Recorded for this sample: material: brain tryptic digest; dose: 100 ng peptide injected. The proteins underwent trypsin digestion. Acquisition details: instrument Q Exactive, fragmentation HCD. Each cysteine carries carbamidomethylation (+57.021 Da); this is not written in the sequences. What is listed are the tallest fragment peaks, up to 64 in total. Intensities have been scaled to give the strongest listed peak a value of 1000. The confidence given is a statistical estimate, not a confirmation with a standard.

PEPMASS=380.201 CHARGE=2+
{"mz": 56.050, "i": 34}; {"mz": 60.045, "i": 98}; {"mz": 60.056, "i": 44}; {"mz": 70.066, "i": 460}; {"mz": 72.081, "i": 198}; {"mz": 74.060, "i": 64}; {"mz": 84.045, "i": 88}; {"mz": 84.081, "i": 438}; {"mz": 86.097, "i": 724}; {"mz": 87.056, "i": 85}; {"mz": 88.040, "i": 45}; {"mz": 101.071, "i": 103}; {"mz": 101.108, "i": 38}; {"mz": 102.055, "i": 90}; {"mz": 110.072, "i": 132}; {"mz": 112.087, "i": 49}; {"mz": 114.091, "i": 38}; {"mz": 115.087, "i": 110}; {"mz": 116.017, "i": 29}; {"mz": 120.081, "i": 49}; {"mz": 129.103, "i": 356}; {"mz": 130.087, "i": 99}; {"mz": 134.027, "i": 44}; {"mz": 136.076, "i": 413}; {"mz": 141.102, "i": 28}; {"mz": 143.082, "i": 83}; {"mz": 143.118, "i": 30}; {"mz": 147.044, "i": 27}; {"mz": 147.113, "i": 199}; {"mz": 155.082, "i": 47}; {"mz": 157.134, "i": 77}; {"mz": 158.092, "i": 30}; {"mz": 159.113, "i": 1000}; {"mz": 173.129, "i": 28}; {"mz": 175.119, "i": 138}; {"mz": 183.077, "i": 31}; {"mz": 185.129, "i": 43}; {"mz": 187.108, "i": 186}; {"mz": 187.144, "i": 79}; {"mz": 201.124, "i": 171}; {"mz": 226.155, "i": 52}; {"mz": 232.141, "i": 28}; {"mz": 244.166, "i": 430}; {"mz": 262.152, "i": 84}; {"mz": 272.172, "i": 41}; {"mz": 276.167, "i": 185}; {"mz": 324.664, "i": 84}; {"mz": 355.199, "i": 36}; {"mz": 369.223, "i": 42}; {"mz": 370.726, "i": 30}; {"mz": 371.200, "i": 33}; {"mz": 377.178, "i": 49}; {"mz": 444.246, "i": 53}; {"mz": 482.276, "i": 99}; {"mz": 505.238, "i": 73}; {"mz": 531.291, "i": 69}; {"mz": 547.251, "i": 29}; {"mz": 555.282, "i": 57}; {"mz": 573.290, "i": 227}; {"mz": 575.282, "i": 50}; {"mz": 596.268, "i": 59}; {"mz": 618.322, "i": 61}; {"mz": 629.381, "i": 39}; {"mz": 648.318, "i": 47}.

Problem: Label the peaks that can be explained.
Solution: 147.113 is y1; 244.166 is y2; 444.246 is y4; 573.290 is y5; 187.108 is b2; 129.103 is y1-H2O; 130.087 is y1-NH3; 226.155 is y2-H2O; 355.199 is y3-H2O; 555.282 is y5-H2O; 60.045 is a1; 159.113 is a2; 70.066 is immonium P; 72.081 is immonium V; 84.045 is immonium E-H2O; 84.081 is immonium K-NH3; 101.108 is immonium K; 102.055 is immonium E

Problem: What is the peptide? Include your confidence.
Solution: SVEAEPK
Chance of being right: 0.95

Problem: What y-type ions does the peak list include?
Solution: y1, y2, y4 and y5.

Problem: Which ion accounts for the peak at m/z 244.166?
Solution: m/z 244.166, ion y2, the last 2 residues (PK), charge 1+.

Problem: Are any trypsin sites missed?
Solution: None present.

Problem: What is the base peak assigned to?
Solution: The identity of the m/z 159.113 peak is a2: the first 2 residues (SV), charge 1+, minus CO.